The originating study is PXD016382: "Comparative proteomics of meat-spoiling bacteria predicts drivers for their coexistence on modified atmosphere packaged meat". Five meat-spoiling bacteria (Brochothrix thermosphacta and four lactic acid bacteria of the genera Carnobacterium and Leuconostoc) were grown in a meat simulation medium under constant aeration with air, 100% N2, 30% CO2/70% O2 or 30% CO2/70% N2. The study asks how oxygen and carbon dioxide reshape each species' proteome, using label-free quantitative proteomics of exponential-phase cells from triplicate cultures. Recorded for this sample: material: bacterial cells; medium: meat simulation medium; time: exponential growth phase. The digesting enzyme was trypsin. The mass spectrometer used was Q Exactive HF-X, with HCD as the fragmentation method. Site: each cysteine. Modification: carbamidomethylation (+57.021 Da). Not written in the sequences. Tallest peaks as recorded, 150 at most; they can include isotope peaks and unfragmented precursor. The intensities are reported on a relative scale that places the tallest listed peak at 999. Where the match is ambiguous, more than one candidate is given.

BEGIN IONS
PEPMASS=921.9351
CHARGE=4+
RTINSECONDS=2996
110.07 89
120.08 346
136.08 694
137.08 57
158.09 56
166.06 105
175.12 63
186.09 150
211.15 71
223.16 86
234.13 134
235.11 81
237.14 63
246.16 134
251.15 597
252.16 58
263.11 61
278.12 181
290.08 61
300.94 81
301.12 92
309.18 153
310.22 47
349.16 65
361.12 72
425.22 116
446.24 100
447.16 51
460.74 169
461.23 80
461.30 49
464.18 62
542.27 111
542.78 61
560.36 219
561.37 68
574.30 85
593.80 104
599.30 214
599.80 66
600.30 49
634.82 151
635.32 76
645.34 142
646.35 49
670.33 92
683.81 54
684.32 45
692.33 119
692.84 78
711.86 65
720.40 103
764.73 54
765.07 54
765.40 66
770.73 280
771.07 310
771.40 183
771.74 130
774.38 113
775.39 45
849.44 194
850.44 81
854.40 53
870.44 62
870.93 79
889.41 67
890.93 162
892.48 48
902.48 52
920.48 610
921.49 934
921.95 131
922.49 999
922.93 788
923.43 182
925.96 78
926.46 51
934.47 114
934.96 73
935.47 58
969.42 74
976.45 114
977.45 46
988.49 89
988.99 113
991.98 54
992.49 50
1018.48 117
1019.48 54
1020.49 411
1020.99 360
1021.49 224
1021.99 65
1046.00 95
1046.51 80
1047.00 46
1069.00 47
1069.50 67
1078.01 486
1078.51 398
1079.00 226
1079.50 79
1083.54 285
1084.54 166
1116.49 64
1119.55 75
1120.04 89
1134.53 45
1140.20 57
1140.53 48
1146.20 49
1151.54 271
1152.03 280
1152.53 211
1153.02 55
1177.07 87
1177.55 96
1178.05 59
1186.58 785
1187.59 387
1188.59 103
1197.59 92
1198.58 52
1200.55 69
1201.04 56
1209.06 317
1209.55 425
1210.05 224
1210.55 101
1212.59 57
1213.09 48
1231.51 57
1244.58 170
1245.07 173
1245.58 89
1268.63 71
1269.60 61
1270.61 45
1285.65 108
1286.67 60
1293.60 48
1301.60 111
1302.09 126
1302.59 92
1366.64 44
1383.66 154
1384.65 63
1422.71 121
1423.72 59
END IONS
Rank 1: LHPLVCEAYNADFDGDQM[Oxidation]AVHVPLSDEAQAEAR, 0.99
Modified residues: oxidation on M18 | Calculated monoisotopic mass: 3683.6621 Da | Backbone bonds with an ion: 26 of 32 | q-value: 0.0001 | Order taken from the database: L1-H2, P3-L4, M18-V20, P23-L24, A30-E31
Ions assigned:
  1186.58 y_11
  136.08 imm(Y)
  251.15 b_2
  1078.01 y_20^2
  1209.55 y_22^2 iso1
  1020.49 y_19^2
  1078.51 y_20^2 iso1
  1187.59 y_11 iso1
  1020.99 y_19^2 iso1
  120.08 imm(F)
  1209.06 y_22^2
  1083.54 b_9
  1151.54 y_21^2
  1079.00 y_20^2 iso2
  1021.49 y_19^2 iso2
  1210.05 y_22^2 iso2
  560.36 b_5
  599.30 b_10^2
  849.44 b_7
  278.12 internal YN
  1245.07 y_23^2 iso1
  1244.58 y_23^2
  460.74 b_8^2
  1084.54 b_9 iso1
  1383.66 b_12
  634.82 b_11^2
  186.09 internal NA
  645.34 y_6
  246.16 y_2
  1422.71 y_13
  692.33 b_12^2
  425.22 b_7^2
  934.47 y_17^2
  976.45 y_9
  774.38 y_7
  988.99 y_19-CH4SO^2 iso1
  1301.60 y_24^2
  542.27 b_9^2
  1285.65 y_12
  593.80 y_11^2
  720.40 b_6
  1188.59 y_11 iso2
  1210.55 y_22^2 iso3
  446.24 y_4
  1046.00 y_20-CH4SO^2
  1197.59 b_10
  670.33 internal PLVCEA
  301.12 internal NAD
  988.49 y_19-CH4SO^2
  1245.58 y_23^2 iso2
  110.07 imm(H)
  223.16 a_2
  574.30 y_5
  850.44 b_7 iso1
  235.11 internal AY
  1046.51 y_20-CH4SO^2 iso1
  1079.50 y_20^2 iso3
  692.84 b_12^2 iso1
  635.32 b_11^2 iso1
  934.96 y_17^2 iso1
  361.12 internal CEA
  211.15 internal PL
  1268.63 b_11
  1200.55 y_22-NH3^2
  561.37 b_5 iso1
  889.41 y_8
  1069.50 y_20-H2O^2 iso1
  599.80 b_10^2 iso1
  711.86 y_13^2
  1021.99 y_19^2 iso3
  349.16 internal AYN
  237.14 internal VH
  175.12 y_1
  1384.65 b_12 iso1
  464.18 internal YNAD
  870.44 y_16^2
  1269.60 y_24-CH4SO^2
  263.11 internal DF
  542.78 b_9^2 iso1
  290.08 internal CE
  1423.72 y_13 iso1
  252.16 b_2 iso1
  935.47 y_17^2 iso2
  137.08 imm(Y) iso1
  158.09 y_1-NH3
  683.81 b_12-NH3^2
  991.98 y_18^2
  902.48 b_8-H2O
  461.30 b_4
  646.35 y_6 iso1
  600.30 b_10^2 iso2
  1069.00 y_20-H2O^2
  310.22 internal PLV
  977.45 y_9 iso1
  775.39 y_7 iso1
  684.32 b_12-NH3^2 iso1
  1366.64 b_12-NH3